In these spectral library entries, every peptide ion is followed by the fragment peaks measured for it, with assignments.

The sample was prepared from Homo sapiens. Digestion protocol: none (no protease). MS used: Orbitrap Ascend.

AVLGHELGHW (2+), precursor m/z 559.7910
1118.573, 100% "precursor+"
948.469, 87% "y8+"
835.385, 57% "y7+"
188.071, 42%
778.361, 34% "y6+"
914.490, 25% "b9+"
143.118, 23% "a2+"
886.487, 23% "a9+"
205.097, 15% "y1+"
159.092, 14% "imm. W"
777.425, 14% "b8+"
1099.611, 12%
110.071, 12% "imm. H"
932.494, 12%
641.305, 10% "y5+"
1047.539, 8% "y9+"
512.262, 8% "y4+"
721.385, 8%
1100.565, 8%
607.321, 7% "b6+"
437.215, 7% "LGHE internal"
631.296, 7%
744.381, 7%
171.113, 6% "b2+"
342.156, 6% "y2+"
195.088, 6% "GH internal"
896.390, 5%
399.178, 5% "y3+"
623.293, 5% "y5-H2O+"
120.081, 5%
494.237, 4%
136.076, 4%
930.459, 4% "y8-H2O+"
129.102, 4%
716.382, 4%
720.403, 4% "b7+"
360.192, 4%
543.300, 4%
217.082, 4%
308.173, 3% "LGH internal"
843.361, 3%
756.331, 3%
201.123, 3%
887.444, 3%
825.353, 3%
358.695, 3%
146.060, 3%
478.277, 3% "b5+"
333.178, 3%
450.283, 3% "a5+"
579.325, 3% "a6+"
231.098, 3%
817.371, 2% "y7-H2O+"
183.113, 2%
276.135, 2%
324.130, 2% "GHE internal"
603.299, 2%
372.693, 2%
267.109, 2% "HE internal"
756.407, 2%
243.134, 2% "EL internal"
835.293, 2%
182.081, 2%
406.725, 2%
Reliability: 0.99

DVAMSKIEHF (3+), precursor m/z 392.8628
187.108, 100% "a2+"
297.039, 60%
760.403, 41% "y6+"
127.087, 40%
1047.633, 38%
150.027, 35%
948.563, 34%
120.081, 25% "imm. F"
375.142, 25%
357.135, 25%
136.062, 20%
375.175, 19%
303.145, 17% "y2+"
129.102, 17%
891.439, 16% "y7+"
785.475, 14%
595.320, 14%
545.273, 13% "y4+"
175.090, 13%
339.127, 13%
110.071, 13% "imm. H"
142.086, 12%
357.169, 12%
380.703, 12% "y6++"
192.138, 11%
481.742, 11% "y8++"
329.138, 11%
339.159, 10%
311.128, 10%
437.086, 10%
271.144, 10%
166.086, 9% "y1+"
347.148, 9%
467.777, 9%
432.188, 6% "y3+"
216.134, 6%
155.070, 6%
613.330, 6%
673.369, 6% "y5+"
293.155, 5%
385.208, 5%
215.104, 5% "b2+"
414.177, 5% "y3-H2O+"
311.165, 5%
293.119, 5%
349.164, 5%
414.234, 5%
329.175, 5%
439.102, 5%
380.193, 5% "IEH internal"
187.075, 4%
267.108, 4%
726.358, 4%
189.092, 4%
185.096, 4%
193.086, 4%
419.074, 4%
596.334, 4%
458.260, 4% "SKIE internal"
567.327, 4%
614.353, 4%
348.069, 4%
471.293, 4%
797.393, 4%
Reliability: 0.99